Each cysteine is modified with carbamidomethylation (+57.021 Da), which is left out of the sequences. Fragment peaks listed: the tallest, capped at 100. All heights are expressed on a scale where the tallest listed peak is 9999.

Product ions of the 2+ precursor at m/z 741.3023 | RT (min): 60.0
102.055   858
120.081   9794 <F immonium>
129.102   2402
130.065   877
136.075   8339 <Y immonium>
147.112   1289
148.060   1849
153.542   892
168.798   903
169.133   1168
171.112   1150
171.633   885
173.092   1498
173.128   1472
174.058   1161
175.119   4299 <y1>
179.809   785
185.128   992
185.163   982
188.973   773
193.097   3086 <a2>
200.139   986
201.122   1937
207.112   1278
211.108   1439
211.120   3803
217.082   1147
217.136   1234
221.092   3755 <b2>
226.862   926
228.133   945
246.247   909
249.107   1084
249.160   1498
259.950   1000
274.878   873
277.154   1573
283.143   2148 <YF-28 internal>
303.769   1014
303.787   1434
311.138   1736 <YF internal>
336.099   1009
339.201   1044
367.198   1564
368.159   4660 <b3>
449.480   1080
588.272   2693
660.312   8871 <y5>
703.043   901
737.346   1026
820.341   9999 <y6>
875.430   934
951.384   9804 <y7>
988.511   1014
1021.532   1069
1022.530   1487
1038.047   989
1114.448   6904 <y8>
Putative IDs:
#1 GYFYMCPLCDR (99%)
Calculated mass: 1480.5938 Da
Mass error: -2.5 ppm
Explained intensity: 56%
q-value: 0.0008
From protein: Anoctamin (LOC116301913, A0A6P8IKI0)
Measured neutral mass: 1480.590 Da
Residues the ladder does not order: G1-Y2, P7-D10

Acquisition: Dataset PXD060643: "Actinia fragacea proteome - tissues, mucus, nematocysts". Derived from Actinia fragacea. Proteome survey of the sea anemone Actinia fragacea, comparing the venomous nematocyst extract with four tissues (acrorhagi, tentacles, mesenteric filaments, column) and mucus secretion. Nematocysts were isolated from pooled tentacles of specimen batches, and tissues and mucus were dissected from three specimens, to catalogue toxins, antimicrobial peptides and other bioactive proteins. Conditions of this sample: material: nematocysts; extract: SDT buffer protein extract, trypsin digest. Proteolysis was carried out with trypsin. Source instrument: Q Exactive HF.